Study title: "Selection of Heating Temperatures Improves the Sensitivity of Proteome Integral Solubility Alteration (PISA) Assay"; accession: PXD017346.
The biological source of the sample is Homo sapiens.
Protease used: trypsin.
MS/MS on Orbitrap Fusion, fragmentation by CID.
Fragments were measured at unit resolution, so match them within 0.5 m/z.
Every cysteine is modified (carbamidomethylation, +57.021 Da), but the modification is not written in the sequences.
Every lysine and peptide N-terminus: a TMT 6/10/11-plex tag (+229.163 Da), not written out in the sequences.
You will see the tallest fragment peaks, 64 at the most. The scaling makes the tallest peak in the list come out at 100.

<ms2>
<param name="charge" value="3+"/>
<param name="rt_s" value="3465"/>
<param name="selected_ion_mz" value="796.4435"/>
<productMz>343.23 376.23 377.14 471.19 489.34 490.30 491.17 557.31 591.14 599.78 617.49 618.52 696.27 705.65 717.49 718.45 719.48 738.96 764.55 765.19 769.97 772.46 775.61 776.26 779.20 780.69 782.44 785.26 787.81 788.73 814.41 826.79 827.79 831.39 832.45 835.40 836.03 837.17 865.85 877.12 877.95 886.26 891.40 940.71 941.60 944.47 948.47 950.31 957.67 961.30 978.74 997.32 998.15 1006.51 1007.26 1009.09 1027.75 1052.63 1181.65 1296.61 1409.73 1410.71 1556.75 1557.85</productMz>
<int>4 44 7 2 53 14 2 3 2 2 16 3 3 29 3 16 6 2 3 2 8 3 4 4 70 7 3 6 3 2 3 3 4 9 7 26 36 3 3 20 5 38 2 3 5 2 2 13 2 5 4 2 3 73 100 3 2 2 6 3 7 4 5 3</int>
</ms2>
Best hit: VDISSTEGYDLFITQLK (confidence 0.99)
Elemental formula: C103[13C]8H177N21[15N]2O34; Calculated monoisotopic mass: 2386.3037 Da; Precursor mass error: +2.1 ppm; Backbone bonds with an ion: 9 of 16; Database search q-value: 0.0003; Source protein: Dual E2 ubiquitin-conjugating enzyme/E3 ubiquitin-protein ligase BIRC6 (BIRC6, Q9NR09); Residues: 181-197; Taxon: Homo sapiens; Observed mass: 2386.309 Da; Stretches of unproven order: V1-I3, S4-Y9
Ions assigned:
376.23 y1
489.34 y2
617.49 y3
718.45 y4
831.39 y5
978.74 y6
557.31 b3
1181.65 b9
1296.61 b10
1409.73 b11
1556.75 b12
779.20 b12^2+
835.40 b13^2+
886.26 b14^2+
950.31 b15^2+
1006.51 b16^2+
877.12 b14-H2O^2+
705.65 b11^2+ or y10-NH3^2+
769.97 b12-H2O^2+ or y11-NH3^2+
377.14 y1 13C
490.30 y2 13C
618.52 y3 13C
719.48 y4 13C
1410.71 b11 13C
1557.85 b12 13C